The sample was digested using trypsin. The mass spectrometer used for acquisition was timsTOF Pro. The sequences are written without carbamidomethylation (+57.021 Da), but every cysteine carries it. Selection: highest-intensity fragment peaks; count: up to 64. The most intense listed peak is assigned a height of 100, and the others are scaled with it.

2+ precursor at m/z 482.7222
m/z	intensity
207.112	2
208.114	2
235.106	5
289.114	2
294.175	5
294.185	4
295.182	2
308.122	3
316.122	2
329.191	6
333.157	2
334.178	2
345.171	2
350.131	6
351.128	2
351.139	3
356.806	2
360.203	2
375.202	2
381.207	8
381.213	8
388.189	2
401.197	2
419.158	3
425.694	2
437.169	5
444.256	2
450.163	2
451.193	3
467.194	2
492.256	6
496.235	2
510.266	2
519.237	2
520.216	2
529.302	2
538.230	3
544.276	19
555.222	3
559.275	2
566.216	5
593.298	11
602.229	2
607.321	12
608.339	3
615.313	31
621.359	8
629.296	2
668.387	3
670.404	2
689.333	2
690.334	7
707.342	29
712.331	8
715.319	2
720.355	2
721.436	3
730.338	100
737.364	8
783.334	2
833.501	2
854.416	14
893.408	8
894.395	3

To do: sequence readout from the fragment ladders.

The precursor ion (m/z 482.7222, charge 2+) has a neutral mass of 963.430 Da.

y fragments, read from the C-terminus, starting with one water and one proton (19.018):
y2 294.185: +275.167 = a gap that may be F + K (this step gives no order)
y3 381.213: +87.028 = S
y4 544.276: +163.063 = Y
y5 615.313: +71.037 = A
y6 730.338: +115.025 = D
y7 893.408: +163.070 = Y
Delta mass, final y ion to intact peptide (MH+): 71.03 = A

b series, read from the N-terminus, beginning at a proton (1.007):
b2 235.106: +234.099 = a gap that may be A + Y, or F + S, or H + P (this step gives no order)
b3 350.131: +115.025 = D

So far the sequence reads AYDAYS(275.167 Da), with masses in place of the unread parts.

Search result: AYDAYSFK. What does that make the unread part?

275.167: FK, 275.163 by calculation
Peptide mass: 963.434 Da (calculated).

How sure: 0.99
Fragment matches:
- 294.185: y2
- 381.213: y3
- 544.276: y4
- 615.313: y5
- 730.338: y6
- 893.408: y7
- 235.106: b2
- 350.131: b3
- 712.331: y6-18
- 566.216: b5-18
- 207.112: a2
- 437.169: int(DAYS)